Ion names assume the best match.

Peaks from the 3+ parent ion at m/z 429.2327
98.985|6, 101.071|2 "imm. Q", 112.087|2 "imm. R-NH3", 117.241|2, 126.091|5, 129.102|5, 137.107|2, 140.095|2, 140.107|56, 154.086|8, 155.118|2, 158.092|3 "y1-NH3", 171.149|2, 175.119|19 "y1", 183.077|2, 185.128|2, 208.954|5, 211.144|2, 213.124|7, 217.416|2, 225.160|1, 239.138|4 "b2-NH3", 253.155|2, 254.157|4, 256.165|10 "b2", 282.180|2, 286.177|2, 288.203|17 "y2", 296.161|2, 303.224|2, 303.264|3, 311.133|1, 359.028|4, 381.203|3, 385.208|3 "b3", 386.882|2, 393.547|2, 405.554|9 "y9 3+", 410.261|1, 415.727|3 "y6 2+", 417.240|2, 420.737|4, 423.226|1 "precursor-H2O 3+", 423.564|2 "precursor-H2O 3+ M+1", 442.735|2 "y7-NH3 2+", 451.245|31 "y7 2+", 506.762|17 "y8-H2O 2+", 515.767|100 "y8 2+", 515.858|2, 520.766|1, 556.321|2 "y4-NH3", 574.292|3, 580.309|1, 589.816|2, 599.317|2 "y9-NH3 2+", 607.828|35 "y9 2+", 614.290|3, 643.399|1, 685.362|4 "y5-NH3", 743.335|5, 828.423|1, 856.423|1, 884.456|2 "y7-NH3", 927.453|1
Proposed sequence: AK[Propionyl]EAQERELR (confidence 0.90)
Mods: propionylation on K2
Theoretical neutral mass: 1284.6786 Da
Matched intensity: 62%
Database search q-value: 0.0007
Organism: Homo sapiens
Measured neutral mass: 1284.676 Da
Order not shown by the fragments: Q5-E8

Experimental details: Sampled organism(s): Homo sapiens. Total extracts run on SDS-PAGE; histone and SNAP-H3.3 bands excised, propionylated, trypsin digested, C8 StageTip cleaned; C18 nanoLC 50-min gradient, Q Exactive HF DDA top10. Conditions of this sample: strain: U2OS; material: cells (histone gel bands from total extract). Proteins were proteolysed with trypsin. Peptides were fragmented with HCD and the spectra were recorded on Q Exactive HF.